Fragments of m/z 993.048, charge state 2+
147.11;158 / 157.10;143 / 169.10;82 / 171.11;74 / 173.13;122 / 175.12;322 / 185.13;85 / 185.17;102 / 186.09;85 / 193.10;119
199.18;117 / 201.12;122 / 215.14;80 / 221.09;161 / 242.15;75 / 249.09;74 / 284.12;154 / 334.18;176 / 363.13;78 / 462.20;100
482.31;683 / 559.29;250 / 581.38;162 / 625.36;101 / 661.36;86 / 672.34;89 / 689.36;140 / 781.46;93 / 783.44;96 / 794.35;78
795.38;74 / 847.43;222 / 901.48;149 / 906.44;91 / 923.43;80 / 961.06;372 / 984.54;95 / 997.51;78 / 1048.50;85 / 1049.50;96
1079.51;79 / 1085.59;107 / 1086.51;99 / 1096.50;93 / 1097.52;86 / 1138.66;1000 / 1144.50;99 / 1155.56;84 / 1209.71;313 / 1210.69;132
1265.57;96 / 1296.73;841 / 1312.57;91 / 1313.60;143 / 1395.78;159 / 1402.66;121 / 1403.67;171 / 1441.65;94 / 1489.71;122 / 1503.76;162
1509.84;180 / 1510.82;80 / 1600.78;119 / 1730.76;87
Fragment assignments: 169.10 is internal AP; 173.13 is internal VT-CO; 175.12 is y1; 185.13 is internal LA; 201.12 is internal VT; 249.09 is internal TM(ox); 363.13 is internal TM(ox)N; 462.20 is internal VTM(ox)N; 482.31 is y4; 581.38 is y5; 625.36 is b6-CH4SO; 672.34 is b6-NH3; 689.36 is b6; 781.46 is y7; 783.44 is b8-CH4SO; 847.43 is b8; 984.54 is parent-NH3^2; 1138.66 is y10; 1209.71 is y11; 1296.73 is y12; 1395.78 is y13; 1509.84 is y14
Best hit: KVTM(ox)NVSAPFLAEVPPLR [almost certain, 99%]
PTMs: oxidation on M4; Elemental formula: C90H149N23O25S; Intensity explained: 51%; Cleavages seen: 9 of 17; Neutral mass: 1984.081 Da; Residues the ladder does not order: K1-M4, P9-L11, A12-E13, P15-L17

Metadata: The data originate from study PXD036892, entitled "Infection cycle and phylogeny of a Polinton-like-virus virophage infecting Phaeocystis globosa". Sample conditions: method: Q Exactive HF. Protease: trypsin. Fragmentation method: HCD.